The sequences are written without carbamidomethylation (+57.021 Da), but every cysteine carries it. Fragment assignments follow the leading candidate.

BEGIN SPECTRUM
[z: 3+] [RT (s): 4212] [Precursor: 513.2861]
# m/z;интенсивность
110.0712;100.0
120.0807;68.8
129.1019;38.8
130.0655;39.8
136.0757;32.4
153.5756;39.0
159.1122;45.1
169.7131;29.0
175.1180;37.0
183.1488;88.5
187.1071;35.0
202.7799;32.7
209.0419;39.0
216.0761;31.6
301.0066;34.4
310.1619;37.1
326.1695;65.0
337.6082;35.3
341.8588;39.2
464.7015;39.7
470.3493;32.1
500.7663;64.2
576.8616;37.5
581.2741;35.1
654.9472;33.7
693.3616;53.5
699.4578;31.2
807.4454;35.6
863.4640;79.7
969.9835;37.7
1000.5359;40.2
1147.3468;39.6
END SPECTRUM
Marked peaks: 110.0712: Imm-H | 183.1488: a2 | 863.4640: y9 | 120.0807: Imm-F | 326.1695: int. PLD | 500.7663: y10^2 | 693.3616: y7 | 1000.5359: y10 | 310.1619: y6-NH3^2 | 175.1180: y1
Proposed peptides: {"LPLDVHGLGGSVFAR": "90%"}
Modifications: none; Formula: C70H112N20O19; Precursor error: -3.1 ppm; Cleavages seen: 4 of 14; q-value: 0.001; Protein's organism: Nitrospira moscoviensis; Measured neutral mass: 1536.836 Da; Order not shown by the fragments: L1-V5, G7-L8, G9-A14

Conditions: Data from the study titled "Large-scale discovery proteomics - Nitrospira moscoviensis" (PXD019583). Species: Nitrospira moscoviensis. The proteins were cleaved with trypsin. Instrument = Q Exactive.